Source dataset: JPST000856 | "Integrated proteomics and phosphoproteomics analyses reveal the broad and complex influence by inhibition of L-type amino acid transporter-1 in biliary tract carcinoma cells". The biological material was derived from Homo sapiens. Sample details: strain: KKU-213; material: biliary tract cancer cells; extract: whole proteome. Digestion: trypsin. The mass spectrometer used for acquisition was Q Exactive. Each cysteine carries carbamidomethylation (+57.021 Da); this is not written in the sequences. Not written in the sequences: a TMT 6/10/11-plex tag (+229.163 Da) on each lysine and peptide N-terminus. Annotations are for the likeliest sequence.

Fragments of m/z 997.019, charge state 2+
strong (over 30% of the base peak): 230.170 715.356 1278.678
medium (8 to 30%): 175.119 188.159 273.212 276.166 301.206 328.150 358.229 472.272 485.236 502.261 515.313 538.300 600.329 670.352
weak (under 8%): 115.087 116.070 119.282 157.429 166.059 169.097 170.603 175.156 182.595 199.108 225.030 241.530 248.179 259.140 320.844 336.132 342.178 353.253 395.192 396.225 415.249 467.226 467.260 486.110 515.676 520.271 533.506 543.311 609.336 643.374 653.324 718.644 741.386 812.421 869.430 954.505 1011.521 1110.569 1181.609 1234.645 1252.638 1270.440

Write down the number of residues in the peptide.
A total of 21 residues.

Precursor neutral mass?
1992.023 Da. Working: subtract the proton mass 1.00728 from the m/z, then multiply by 2.

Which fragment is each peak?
{"175.119": "y1 +R", "276.166": "y2 +T", "502.261": "y4 +PE", "670.352": "y6 +PA", "741.386": "y7 +A", "954.505": "y10 +AAA", "1011.521": "y11 +G", "1278.678": "y14 +PGL", "301.206": "b1 +A", "358.229": "b2 +G", "415.249": "b3 +G", "472.272": "b4 +G", "543.311": "b5 +A", "600.329": "b6 +G", "715.356": "b7 +D", "869.430": "b9 +PG", "1110.569": "b12 +LGA", "1181.609": "b13 +A", "1252.638": "b14 +A", "259.140": "y2-NH3", "485.236": "y4-NH3", "653.324": "y6-NH3", "1234.645": "b14-H2O", "273.212": "a1", "515.313": "a5", "169.097": "int. AP", "328.150": "int. PET", "395.192": "int. PAPE", "396.225": "int. PGLGA", "467.260": "int. PGLGAA", "230.170": "cleaved tag"}

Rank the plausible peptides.
AGGGAGDPGLGAAAAPAPETR
Reliability: confident, 99%

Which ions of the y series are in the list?
y1, y2, y4, y6, y7, y10, y11 and y14.

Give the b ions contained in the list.
b1, b2, b3, b4, b5, b6, b7, b9, b12, b13 and b14.

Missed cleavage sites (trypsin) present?
Missed sites: 0.